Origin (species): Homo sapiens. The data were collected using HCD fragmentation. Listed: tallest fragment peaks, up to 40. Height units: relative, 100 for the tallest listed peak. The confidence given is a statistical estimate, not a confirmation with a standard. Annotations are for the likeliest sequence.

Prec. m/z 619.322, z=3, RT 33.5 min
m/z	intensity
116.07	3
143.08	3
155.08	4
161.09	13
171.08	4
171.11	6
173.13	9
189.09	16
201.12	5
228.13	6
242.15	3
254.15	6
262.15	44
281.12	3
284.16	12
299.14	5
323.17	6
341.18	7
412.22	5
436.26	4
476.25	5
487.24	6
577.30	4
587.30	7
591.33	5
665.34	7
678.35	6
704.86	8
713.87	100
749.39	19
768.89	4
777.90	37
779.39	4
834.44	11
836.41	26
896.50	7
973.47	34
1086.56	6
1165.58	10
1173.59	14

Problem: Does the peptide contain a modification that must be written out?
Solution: None.

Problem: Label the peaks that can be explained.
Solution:
262.15 → y(2)
577.30 → y(5)
678.35 → y(6)
749.39 → y(7)
836.41 → y(8)
973.47 → y(9)
487.24 → y(9)^2
1086.56 → y(10)
1173.59 → y(11)
587.30 → y(11)^2
665.34 → y(13)^2
713.87 → y(14)^2
777.90 → y(16)^2
834.44 → y(17)^2
189.09 → b(2)
704.86 → y(14)-H2O^2
768.89 → y(16)-H2O^2
171.08 → b(2)-H2O
284.16 → b(3)-H2O
341.18 → b(4)-H2O
412.22 → b(5)-H2O
161.09 → a(2)
155.08 → int. PG
171.11 → int. IG
173.13 → int. SI-CO
201.12 → int. SI
242.15 → int. IGA
254.15 → int. PGV
591.33 → int. PGVSIH

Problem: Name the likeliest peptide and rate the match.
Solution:
  TSIGAPGVSIHSATSLDSR (0.99)

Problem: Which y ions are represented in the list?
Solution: y2, y5, y6, y7, y8, y9, y10, y11, y13, y14, y16 and y17.

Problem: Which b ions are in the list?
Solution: b2.

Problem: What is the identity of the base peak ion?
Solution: m/z 713.87: y(14)^2, the last 14 residues (PGVSIHSATSLDSR), charge 2+.

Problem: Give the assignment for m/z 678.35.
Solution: m/z 678.35 represents y(6), namely the last 6 residues (TSLDSR), charge 1+.